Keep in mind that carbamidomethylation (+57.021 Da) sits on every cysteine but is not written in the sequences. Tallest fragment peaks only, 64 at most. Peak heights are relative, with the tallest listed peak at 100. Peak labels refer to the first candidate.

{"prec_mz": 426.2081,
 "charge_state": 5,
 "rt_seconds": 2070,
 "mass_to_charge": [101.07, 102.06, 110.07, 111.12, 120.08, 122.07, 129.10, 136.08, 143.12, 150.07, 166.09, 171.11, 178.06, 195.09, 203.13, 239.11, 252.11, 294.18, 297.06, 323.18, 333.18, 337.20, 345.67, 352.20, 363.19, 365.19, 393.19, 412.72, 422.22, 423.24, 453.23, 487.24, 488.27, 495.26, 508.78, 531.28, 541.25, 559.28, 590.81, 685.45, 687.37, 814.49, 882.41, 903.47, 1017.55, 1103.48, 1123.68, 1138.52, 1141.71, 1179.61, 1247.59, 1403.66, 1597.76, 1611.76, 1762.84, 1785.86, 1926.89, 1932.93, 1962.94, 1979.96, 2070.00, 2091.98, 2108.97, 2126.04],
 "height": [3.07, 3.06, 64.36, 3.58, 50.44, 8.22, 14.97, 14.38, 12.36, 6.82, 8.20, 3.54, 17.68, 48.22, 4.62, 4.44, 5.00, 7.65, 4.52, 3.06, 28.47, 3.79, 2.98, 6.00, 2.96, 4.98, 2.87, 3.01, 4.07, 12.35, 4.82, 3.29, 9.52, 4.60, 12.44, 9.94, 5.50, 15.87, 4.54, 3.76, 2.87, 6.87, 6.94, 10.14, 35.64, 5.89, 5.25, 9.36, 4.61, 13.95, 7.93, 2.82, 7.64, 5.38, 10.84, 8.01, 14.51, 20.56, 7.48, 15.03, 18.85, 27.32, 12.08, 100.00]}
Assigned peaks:
  110.07 immonium H
  120.08 immonium F
  195.09 b2
  1932.93 y18
  2070.00 y19
  559.28 b6
  1762.84 y16
  531.28 a6
  1138.52 b11
  166.09 y1
  294.18 y2
  882.41 b9
  252.11 b3
  365.19 b4
  495.26 y9 2+
  422.22 b5
  337.20 a4
  101.07 immonium Q
  323.18 GHK internal
  102.06 immonium E
Best hit: GHGLGHGHEQQHGLGHGHKF
Estimated probability: 99%
Lower-ranked matches: nothing close
Error: -0.7 ppm
Cleavages seen: 10 of 19
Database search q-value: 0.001
Protein's organism: Homo sapiens
Order not shown by the fragments: G7-E9, H12-H18

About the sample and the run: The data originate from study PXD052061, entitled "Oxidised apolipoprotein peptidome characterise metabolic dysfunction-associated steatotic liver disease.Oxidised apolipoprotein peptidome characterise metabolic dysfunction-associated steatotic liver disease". Sample species: Homo sapiens. Conditions of this sample: material: serum. Keep in mind that nobody digested this sample with a protease before measuring it. The spectra were recorded on Q Exactive.